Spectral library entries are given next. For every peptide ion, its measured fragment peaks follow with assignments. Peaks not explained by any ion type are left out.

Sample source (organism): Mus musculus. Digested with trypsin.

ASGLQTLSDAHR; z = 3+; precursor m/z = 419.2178
* 101.071 / 22 = immonium Q
* 110.071 / 13 = immonium H
* 131.081 / 25 = a2
* 141.066 / 7 = b2-H2O
* 158.093 / 12 = y1-NH3
* 159.076 / 20 = b2
* 175.119 / 100 = y1
* 198.087 / 13 = b3-H2O
* 258.145 / 8 = internal SGL
* 312.178 / 9 = y2
* 383.216 / 32 = y3
* 455.230 / 21 = y8-H2O++
* 498.240 / 19 = y4
* 585.273 / 70 = y5
* 698.358 / 33 = y6
* 799.406 / 41 = y7
* 910.442 / 10 = y8-NH3
* 927.470 / 8 = y8
ID confidence: 0.99

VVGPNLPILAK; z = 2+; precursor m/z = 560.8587
* 129.102 / 67 = y1-H2O
* 130.086 / 26 = y1-NH3
* 147.113 / 43 = y1
* 171.149 / 100 = a2
* 199.144 / 24 = b2
* 200.139 / 10 = y2-H2O
* 201.123 / 17 = y2-NH3
* 218.150 / 19 = y2
* 269.125 / 18 = internal GPN
* 324.227 / 10 = internal LPI
* 325.185 / 10 = internal PNL
* 331.232 / 14 = y3
* 382.209 / 14 = internal GPNL
* 395.266 / 8 = internal PILA
* 422.239 / 8 = internal PNLP
* 433.280 / 32 = y8++
* 453.277 / 7 = y9-NH3++
* 541.370 / 90 = y5
* 654.450 / 21 = y6
* 768.500 / 28 = y7
* 865.550 / 15 = y8
* 922.570 / 75 = y9
ID confidence: 0.99

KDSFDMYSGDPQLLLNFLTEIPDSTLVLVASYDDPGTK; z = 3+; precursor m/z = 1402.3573
* 120.081 / 9 = immonium F
* 129.102 / 15 = y1-H2O
* 226.119 / 27 = b2-H2O
* 227.176 / 7 = internal LL
* 228.135 / 8 = internal LN
* 244.128 / 7 = b2
* 262.117 / 8 = internal NF
* 300.117 / 7 = internal PDS
* 326.171 / 10 = internal IPD
* 339.204 / 9 = internal PQL
* 375.204 / 9 = internal LNF
* 402.234 / 100 = y4
* 514.247 / 12 = internal PDSTL
* 517.265 / 13 = y5
* 593.255 / 7 = b5
* 613.321 / 22 = internal PDSTLV
* 632.283 / 8 = y6
* 724.293 / 11 = b6
* 734.315 / 6 = b13-NH3++
* 742.820 / 22 = b13++
* 795.347 / 16 = y7
* 799.360 / 13 = b14++
* 855.906 / 10 = b15++
* 882.380 / 27 = y8
* 887.357 / 13 = b7
* 953.418 / 36 = y9
* 986.467 / 20 = b17++
* 1052.488 / 24 = y10
* 1146.438 / 35 = b10
* 1165.569 / 30 = y11
* 1264.637 / 10 = y12
* 1265.650 / 11 = y12 isotope
* 1371.551 / 8 = b12
* 1484.649 / 10 = b13
* 1710.790 / 8 = b15
* 1777.886 / 51 = y17
ID confidence: 0.99

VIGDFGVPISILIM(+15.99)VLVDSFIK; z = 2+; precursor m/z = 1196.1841
* 120.081 / 15 = immonium F
* 185.165 / 26 = a2
* 213.160 / 24 = b2
* 286.140 / 12 = internal IGD
* 298.176 / 13 = internal PIS
* 304.165 / 53 = internal FGV
* 320.124 / 24 = internal GDF
* 377.144 / 25 = internal GDFG
* 385.208 / 28 = b4
* 411.260 / 12 = internal PISI
* 419.193 / 14 = internal DFGV
* 494.296 / 17 = y4
* 524.344 / 20 = internal PISIL
* 561.305 / 22 = a6
* 571.284 / 10 = b6-H2O
* 589.298 / 56 = b6
* 609.326 / 13 = y5
* 637.425 / 16 = internal PISILI
* 660.369 / 15 = a7
* 670.359 / 11 = b7-H2O
* 688.366 / 28 = b7
* 708.392 / 14 = y6
* 821.480 / 20 = y7
* 920.545 / 11 = y8
* 1003.580 / 11 = y9-CH4SO
* 1067.582 / 15 = y9
* 1116.663 / 12 = y10-CH4SO
* 1180.654 / 10 = y10
* 1229.755 / 15 = y11-CH4SO
* 1293.755 / 19 = y11
* 1493.868 / 15 = y13
* 1494.865 / 15 = y13 isotope
* 1640.004 / 71 = y15-CH4SO
* 1641.006 / 99 = y15-CH4SO isotope
* 1703.993 / 55 = y15
* 1704.996 / 100 = y15 isotope
ID confidence: 0.99

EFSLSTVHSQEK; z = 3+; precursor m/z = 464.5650
* 101.071 / 8 = immonium Q
* 102.055 / 12 = a1
* 110.072 / 21 = immonium H
* 120.081 / 100 = immonium F
* 129.102 / 46 = y1-H2O
* 130.086 / 14 = y1-NH3
* 147.113 / 23 = y1
* 249.122 / 18 = a2
* 259.108 / 9 = b2-H2O
* 314.655 / 12 = y5++
* 346.138 / 5 = b3-H2O
* 364.189 / 8 = y6++
* 414.712 / 5 = y7++
* 458.229 / 32 = y8++
* 491.245 / 19 = y4
* 514.775 / 7 = y9++
* 558.287 / 9 = y10++
* 610.289 / 5 = y5-H2O
* 628.303 / 27 = y5
* 727.370 / 10 = y6
* 828.427 / 6 = y7
* 915.452 / 15 = y8
ID confidence: 0.99

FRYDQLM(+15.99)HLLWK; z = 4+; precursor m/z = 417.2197
* 101.071 / 5 = immonium Q
* 110.072 / 25 = immonium H
* 112.087 / 4 = immonium R-NH3
* 120.081 / 100 = immonium F
* 129.102 / 21 = y1-H2O
* 130.086 / 18 = y1-NH3
* 136.076 / 51 = immonium Y
* 147.113 / 21 = y1
* 159.092 / 24 = immonium W
* 251.150 / 5 = internal HL
* 279.098 / 6 = internal YD
* 285.101 / 3 = internal M(+15.99)H
* 287.150 / 35 = b2-NH3
* 291.636 / 6 = b4++
* 304.177 / 23 = b2
* 316.166 / 5 = y2-NH3
* 333.192 / 20 = y2
* 348.712 / 8 = y5++
* 390.233 / 9 = y6-CH4SO++
* 398.182 / 5 = internal LM(+15.99)H
* 422.230 / 10 = y6++
* 435.198 / 18 = internal RYD
* 439.247 / 5 = a3
* 446.276 / 12 = y3
* 467.241 / 6 = b3
* 478.771 / 4 = y7++
* 511.270 / 4 = internal LM(+15.99)HL
* 534.289 / 4 = y8-NH3++
* 559.362 / 12 = y4
* 563.258 / 3 = internal RYDQ
* 582.268 / 23 = b4
* 696.419 / 9 = y5
* 710.315 / 6 = b5
* 779.455 / 3 = y6-CH4SO
ID confidence: 0.99